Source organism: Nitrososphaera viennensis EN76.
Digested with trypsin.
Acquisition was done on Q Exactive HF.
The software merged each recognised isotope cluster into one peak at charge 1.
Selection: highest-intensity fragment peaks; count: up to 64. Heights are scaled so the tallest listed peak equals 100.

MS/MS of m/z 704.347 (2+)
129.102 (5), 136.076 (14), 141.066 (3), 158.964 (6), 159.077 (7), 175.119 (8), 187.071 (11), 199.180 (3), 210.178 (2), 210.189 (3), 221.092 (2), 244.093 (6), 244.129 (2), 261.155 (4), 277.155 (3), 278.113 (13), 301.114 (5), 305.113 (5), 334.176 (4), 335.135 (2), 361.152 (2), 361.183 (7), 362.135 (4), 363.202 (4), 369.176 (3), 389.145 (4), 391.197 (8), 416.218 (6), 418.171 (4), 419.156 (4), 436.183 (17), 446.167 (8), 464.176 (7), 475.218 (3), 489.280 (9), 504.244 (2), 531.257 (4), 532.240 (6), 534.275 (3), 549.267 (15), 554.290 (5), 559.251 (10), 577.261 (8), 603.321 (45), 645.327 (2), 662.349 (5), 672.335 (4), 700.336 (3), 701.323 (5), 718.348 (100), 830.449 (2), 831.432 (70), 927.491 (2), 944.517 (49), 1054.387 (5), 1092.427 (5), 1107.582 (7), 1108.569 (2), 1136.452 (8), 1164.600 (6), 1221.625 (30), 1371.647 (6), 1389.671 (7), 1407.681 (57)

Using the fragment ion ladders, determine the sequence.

The neutral mass of the precursor (m/z 704.347, 2+) is 1406.679 Da.

y series, read from the C-terminus, starting from water plus a proton (19.018):
y1 175.119: +156.101 = R
y(n) 361.183: +186.064 = tentatively W, or A + D, or E + G, order unknown
y(n) 489.280: +128.097 = K
y(n) 603.321: +114.041 = N
y(n) 718.348: +115.027 = a mass that would fit D
y(n) 831.432: +113.084 = L/I
y(n) 944.517: +113.085 = L/I
y(n) 1107.582: +163.065 = Y
y(n) 1164.600: +57.018 = G
y(n) 1221.625: +57.025 = G
Last y ion to whole peptide (MH+): 186.06 = tentatively W, or A + D, or E + G, order unknown

b fragments, read from the N-terminus, starting with one proton (1.007):
b(n) 187.071: +186.064 = tentatively W, or A + D, or E + G, order unknown
b(n) 244.093: +57.022 = G
b(n) 301.114: +57.021 = G
b(n) 464.176: +163.062 = Y
b(n) 577.261: +113.085 = L/I

These singly charged ions give only part of the sequence: <186.064>GGYLL<115.027>NK<186.064>R. L = Leu or Ile.

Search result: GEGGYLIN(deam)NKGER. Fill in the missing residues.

186.064 = GE (calculated 186.064)
115.027 = N(deam) (calculated 115.027)
186.064 = GE (calculated 186.064)
Total: 1406.679 Da calculated, 1406.679 Da from the precursor.

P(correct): 0.98
Marked peaks: 136.076 Y immonium, 159.077 a2, 175.119 y1, 187.071 b2, 221.092 int GY, 244.093 b3, 277.155 int YL, 278.113 int GGY, 301.114 b4, 334.176 int GYL, 361.183 y3, 391.197 int GGYL, 416.218 y7++, 436.183 a5, 446.167 b5-H2O, 464.176 b5, 489.280 y4, 549.267 a6, 554.290 y9++, 559.251 b6-H2O, 577.261 b6, 603.321 y5, 672.335 b7-H2O, 700.336 y6-H2O, 701.323 y6-NH3, 718.348 y6, 831.432 y7, 927.491 y8-NH3, 944.517 y8, 1107.582 y9, 1164.600 y10, 1221.625 y11, 1407.681 parent